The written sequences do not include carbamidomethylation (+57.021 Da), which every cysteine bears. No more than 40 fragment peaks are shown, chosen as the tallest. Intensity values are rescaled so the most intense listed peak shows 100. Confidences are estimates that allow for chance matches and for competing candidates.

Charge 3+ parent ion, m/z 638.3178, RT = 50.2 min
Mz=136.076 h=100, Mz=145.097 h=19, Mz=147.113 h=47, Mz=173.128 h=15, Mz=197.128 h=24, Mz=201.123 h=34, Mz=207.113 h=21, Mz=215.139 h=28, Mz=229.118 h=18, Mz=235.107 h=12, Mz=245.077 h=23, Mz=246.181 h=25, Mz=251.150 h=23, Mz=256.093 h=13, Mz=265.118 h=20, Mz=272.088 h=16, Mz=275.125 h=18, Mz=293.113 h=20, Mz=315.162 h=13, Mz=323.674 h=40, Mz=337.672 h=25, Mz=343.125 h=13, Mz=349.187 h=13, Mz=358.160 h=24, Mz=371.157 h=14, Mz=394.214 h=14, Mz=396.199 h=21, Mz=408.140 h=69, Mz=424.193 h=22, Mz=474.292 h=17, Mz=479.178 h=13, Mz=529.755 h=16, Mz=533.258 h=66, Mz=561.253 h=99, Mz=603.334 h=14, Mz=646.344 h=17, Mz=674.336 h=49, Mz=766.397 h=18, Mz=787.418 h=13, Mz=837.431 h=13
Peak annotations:
ion	m/z
imm(Y)	136.076
a(2)	145.097
y(1)	147.113
int. LS-CO	173.128
int. LS	201.123
int. AY-CO	207.113
int. DL	229.118
int. AY	235.107
int. ED	245.077
y(2)	246.181
int. HL	251.150
int. YE-CO	265.118
int. HH	275.125
int. YE	293.113
b(6)++	337.672
int. EDL	358.160
b(7)++	394.214
a(4)	396.199
int. YED	408.140
b(4)	424.193
y(4)	474.292
int. AYED	479.178
b(10)-H2O++	529.755
a(5)	533.258
b(5)	561.253
y(5)	603.334
a(6)	646.344
b(6)	674.336
y(6)	766.397
b(7)	787.418
y(7)	837.431
Matches:
1) ATNHHLLSDSAYEDLVK: confident
PTMs: none | Formula: C83H129N23O29 | Monoisotopic mass: 1911.9327 Da | Precursor error: -0.6 ppm | Share of listed intensity explained: 84% | Source protein: Nuclear migration protein NUM1 (NUM1, Q00402)

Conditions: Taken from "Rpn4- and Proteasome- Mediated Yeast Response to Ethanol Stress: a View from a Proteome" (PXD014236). Organism of origin: Saccharomyces cerevisiae. Sample conditions: medium: YPD. Digested with trypsin. Instrument used: Q Exactive HF.